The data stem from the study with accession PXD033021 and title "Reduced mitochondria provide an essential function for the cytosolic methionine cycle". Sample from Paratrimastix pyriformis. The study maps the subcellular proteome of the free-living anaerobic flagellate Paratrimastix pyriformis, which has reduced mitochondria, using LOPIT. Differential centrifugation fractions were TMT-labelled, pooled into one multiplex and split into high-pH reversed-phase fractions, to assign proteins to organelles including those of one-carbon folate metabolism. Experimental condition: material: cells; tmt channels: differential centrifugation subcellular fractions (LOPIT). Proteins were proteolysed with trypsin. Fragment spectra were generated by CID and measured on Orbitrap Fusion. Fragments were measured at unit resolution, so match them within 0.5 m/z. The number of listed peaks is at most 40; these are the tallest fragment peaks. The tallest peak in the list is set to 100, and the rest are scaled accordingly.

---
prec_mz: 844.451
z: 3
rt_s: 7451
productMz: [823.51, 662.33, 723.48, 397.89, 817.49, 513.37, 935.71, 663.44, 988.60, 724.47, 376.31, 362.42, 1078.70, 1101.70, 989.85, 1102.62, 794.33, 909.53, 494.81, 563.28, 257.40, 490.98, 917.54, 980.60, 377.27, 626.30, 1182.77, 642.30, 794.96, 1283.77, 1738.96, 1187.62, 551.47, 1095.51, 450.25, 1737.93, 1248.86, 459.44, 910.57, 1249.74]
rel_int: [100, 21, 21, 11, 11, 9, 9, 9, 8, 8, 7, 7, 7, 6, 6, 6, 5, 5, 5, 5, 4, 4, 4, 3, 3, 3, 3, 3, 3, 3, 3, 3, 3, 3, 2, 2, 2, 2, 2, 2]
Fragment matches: y1 +K(tmt) = 376.31; y2 +H = 513.37; y2^2 = 257.40; y3 +I = 626.30; y4 +P = 723.48; y4^2 = 362.42; y5^2 +A = 397.89; y6 +D = 909.53; y7 +A = 980.60; y7^2 = 490.98; y8 +D = 1095.51; y9 +S = 1182.77; y10 +T = 1283.77; y10^2 = 642.30; y16^2 = 935.71; b1 +(tmt)-F = 377.27; b2 +W = 563.28; b3 +V = 662.33; b6 +PSA = 917.54; b7 +A = 988.60; b7^2 = 494.81; b8 +L = 1101.70; b9 +M(ox) = 1248.86; b14 = 1737.93; b3 13C = 663.44; y4 13C = 724.47; y6 13C = 910.57; b9 13C = 1249.74; b14 13C = 1738.96
Peptide: (tmt)-FWVPSAALM(ox)TSDADAPIHK(tmt) (99%)
Molecular formula: C110[13C]8H181N25[15N]2O32S
Calculated mass: 2530.3296 Da
Intensity explained: 54%
Backbone bonds with an ion: 16 of 18
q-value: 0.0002
Source protein: 4-alpha-glucanotransferase (PAPYR_1866, A0ABQ8UTR8)